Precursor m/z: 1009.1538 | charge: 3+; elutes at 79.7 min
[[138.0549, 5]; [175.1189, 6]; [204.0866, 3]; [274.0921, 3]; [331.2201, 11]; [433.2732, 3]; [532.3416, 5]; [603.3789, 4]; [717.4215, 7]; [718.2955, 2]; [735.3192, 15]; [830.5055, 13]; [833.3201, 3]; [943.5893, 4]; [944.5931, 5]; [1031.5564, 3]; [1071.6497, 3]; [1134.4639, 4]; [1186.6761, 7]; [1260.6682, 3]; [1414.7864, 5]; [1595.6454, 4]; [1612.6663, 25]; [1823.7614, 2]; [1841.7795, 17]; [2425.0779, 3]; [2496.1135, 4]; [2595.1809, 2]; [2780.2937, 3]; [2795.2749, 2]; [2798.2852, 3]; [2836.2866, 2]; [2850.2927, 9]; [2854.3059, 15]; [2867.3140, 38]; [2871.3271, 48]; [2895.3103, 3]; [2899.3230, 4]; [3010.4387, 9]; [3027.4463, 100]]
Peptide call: (+304.21)-GAVAGGLIQDLDNC(+57.02)SVMAVDC(+57.02)EDRR
Confidence: very strong
Modifications: a TMTpro tag on the N-terminus, carbamidomethylation on C14 and carbamidomethylation on C21
Molecular formula: C116[13C]7H206N36[15N]2O44S3
Error: +0.3 ppm
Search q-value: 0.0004
Protein: DCC-interacting protein 13-beta (Appl2, B4F779)
Position in protein: 315-339
Protein's organism: Rattus norvegicus
Observed mass: 3024.440 Da
Labelled peaks:
735.3192: y5
830.5055: b7
331.2201: y2
717.4215: b6
1186.6761: b10
175.1189: y1
1414.7864: b12
532.3416: b3
603.3789: b4
943.5893: b8
1134.4639: y9-NH3
1071.6497: b9
433.2732: b2
833.3201: y6-NH3
718.2955: y5-NH3

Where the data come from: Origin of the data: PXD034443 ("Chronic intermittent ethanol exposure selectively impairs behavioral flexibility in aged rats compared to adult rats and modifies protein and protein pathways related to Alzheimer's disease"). The sample was obtained from Rattus norvegicus. Sample conditions: material: hippocampus; time: young adult (8 weeks old at start); tmt mix: ethanol gavage and water gavage rats; fraction: 18. Digested with trypsin. The experiment used Q Exactive HF as its mass spectrometer.